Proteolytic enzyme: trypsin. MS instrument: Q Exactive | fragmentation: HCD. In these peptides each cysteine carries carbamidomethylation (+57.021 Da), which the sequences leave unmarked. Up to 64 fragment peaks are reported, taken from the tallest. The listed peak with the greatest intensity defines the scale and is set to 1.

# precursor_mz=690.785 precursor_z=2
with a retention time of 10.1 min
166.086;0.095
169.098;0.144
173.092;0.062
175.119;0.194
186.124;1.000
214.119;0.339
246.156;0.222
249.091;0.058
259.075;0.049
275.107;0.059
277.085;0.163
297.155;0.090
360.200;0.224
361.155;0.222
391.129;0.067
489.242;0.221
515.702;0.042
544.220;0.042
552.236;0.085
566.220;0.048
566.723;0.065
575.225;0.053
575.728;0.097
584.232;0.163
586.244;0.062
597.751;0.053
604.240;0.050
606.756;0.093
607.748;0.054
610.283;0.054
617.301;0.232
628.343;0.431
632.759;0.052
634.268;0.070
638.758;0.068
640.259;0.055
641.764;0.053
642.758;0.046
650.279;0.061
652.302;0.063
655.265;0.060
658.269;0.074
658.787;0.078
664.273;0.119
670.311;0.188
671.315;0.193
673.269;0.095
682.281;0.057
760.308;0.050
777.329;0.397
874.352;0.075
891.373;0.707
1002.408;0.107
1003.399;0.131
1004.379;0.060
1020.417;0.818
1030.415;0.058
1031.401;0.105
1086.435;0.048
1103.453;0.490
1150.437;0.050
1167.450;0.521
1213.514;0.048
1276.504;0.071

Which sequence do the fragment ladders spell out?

For the precursor at m/z 690.785 in charge state 2+, the neutral mass is 1379.555 Da.

y ladder as read from the C-terminus, with water plus a proton (19.018) as the base:
y1 175.119: +156.101 = R
y2 246.156: +71.037 = A
y3 360.200: +114.044 = N
y4 489.242: +129.042 = E
y5 617.301: +128.059 = Q
y6 777.329: +160.028 = C(+57.02)
y7 891.373: +114.044 = N
y8 1020.417: +129.044 = E
y9 1167.450: +147.033 = M(+15.99)
MH+ exceeds the last y ion by 213.11, corresponding to tentatively G + R, or N + V, order unknown

From the N-terminus, the b series, with one proton (1.007) as its origin:
b2 214.119: +213.112 = tentatively G + R, or N + V, order unknown
b3 361.155: +147.036 = M(+15.99)
b5 604.240: +243.085 = tentatively D + Q, or E + N, or G + W, order unknown

Together the steps give (213.112 Da)M(ox)ENCQENAR, with each open stretch written as its mass.

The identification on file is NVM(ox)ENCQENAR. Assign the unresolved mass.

213.112 = NV (calculated 213.111)
Calculated mass 1379.556 Da; observed 1379.555 Da.

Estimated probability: 99%
Ions assigned: {"175.119": "y1", "186.124": "a2", "214.119": "b2", "246.156": "y2", "249.091": "internal-M(ox)E-CO", "259.075": "internal-M(ox)E-H2O", "277.085": "internal-M(ox)E", "297.155": "b3-CH4SO", "360.200": "y3", "361.155": "b3", "391.129": "internal-M(ox)EN", "489.242": "y4", "575.225": "y9-H2O++", "584.232": "y9++", "604.240": "b5", "617.301": "y5", "658.787": "p-CH4SO++", "760.308": "y6-NH3", "777.329": "y6", "874.352": "y7-NH3", "891.373": "y7", "1002.408": "y8-H2O", "1003.399": "y8-NH3", "1020.417": "y8", "1103.453": "y9-CH4SO", "1150.437": "y9-NH3", "1167.450": "y9"}